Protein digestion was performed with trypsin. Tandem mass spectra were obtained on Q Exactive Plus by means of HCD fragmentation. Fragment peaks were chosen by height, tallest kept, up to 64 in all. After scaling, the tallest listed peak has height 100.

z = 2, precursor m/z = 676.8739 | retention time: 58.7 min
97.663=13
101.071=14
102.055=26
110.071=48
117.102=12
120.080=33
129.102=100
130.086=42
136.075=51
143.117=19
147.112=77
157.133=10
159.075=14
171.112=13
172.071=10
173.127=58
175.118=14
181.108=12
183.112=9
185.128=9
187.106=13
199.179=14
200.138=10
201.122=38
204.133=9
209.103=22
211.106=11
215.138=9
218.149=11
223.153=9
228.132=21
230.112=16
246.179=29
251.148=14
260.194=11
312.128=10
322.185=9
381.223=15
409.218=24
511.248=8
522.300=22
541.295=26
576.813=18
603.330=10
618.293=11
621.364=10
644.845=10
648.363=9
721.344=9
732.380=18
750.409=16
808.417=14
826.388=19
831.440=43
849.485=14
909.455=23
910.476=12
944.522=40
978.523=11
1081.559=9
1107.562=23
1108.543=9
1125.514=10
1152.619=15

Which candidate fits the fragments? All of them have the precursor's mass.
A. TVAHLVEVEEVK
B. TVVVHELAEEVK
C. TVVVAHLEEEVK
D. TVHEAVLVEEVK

Chosen: A (TVAHLVEVEEVK). The counts of b and y ions that match are 17 for A, 9 for B, 8 for C and 10 for D.

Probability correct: 99%
Assigned peaks: 147.112: y1, 246.179: y2, 603.330: y5, 732.380: y6, 831.440: y7, 944.522: y8, 541.295: y9²⁺, 1152.619: y10, 576.813: y10²⁺, 201.122: b2, 409.218: b4, 522.300: b5, 621.364: b6, 750.409: b7, 849.485: b8, 978.523: b9, 1107.562: b10, 129.102: y1-H2O, 130.086: y1-NH3, 183.112: b2-H2O, 173.127: a2, 381.223: a4, 143.117: int(VA-CO), 171.112: int(VA), 181.108: int(AH-CO), 209.103: int(AH), 223.153: int(HL-CO), 251.148: int(HL), 322.185: int(AHL), 102.055: E immonium, 110.071: H immonium